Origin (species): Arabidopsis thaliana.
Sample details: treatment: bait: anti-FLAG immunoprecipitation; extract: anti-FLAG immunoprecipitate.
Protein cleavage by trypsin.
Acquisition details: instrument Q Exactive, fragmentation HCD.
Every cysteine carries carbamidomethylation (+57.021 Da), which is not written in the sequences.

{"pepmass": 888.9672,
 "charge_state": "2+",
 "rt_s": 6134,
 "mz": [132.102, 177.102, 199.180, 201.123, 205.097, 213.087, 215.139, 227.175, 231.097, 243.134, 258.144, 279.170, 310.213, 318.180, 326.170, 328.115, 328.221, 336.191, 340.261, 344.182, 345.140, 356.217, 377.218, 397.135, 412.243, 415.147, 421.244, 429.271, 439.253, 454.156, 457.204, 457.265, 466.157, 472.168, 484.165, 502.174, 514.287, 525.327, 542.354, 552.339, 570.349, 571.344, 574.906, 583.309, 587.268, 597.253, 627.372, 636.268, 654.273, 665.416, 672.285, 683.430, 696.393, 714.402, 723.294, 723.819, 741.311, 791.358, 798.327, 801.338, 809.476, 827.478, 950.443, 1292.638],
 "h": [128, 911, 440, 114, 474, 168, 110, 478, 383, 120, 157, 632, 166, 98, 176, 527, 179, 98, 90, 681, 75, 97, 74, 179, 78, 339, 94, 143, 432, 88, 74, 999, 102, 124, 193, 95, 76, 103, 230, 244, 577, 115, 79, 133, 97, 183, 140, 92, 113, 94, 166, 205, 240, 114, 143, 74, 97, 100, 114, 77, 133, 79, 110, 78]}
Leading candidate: LITELIGSPDDSSLGFL
Conf.: 99%
Other possibilities: none
Chemical formula: C80H129N17O28; Calculated mass: 1775.9193 Da; Error: +0.3 ppm; Residues the ladder does not order: G7-S8, P9-L14
Peak identities:
- 132.102: y1+ +L
- 279.170: y2+ +F
- 336.191: y3+ +G
- 950.443: y9+
- 227.175: b2+ +LI
- 328.221: b3+ +T
- 457.265: b4+ +E
- 570.349: b5+ +L
- 683.430: b6+ +I
- 827.478: b8+ +GS
- 318.180: y3-H2O+
- 310.213: b3-H2O+
- 439.253: b4-H2O+
- 552.339: b5-H2O+
- 665.416: b6-H2O+
- 809.476: b8-H2O+
- 199.180: a2+
- 429.271: a4+
- 542.354: a5+
- 258.144: internal IGS
- 326.170: internal ITE-H2O
- 328.115: internal PDD
- 344.182: internal ITE
- 356.217: internal ELI
- 415.147: internal SPDD
- 502.174: internal PDDSS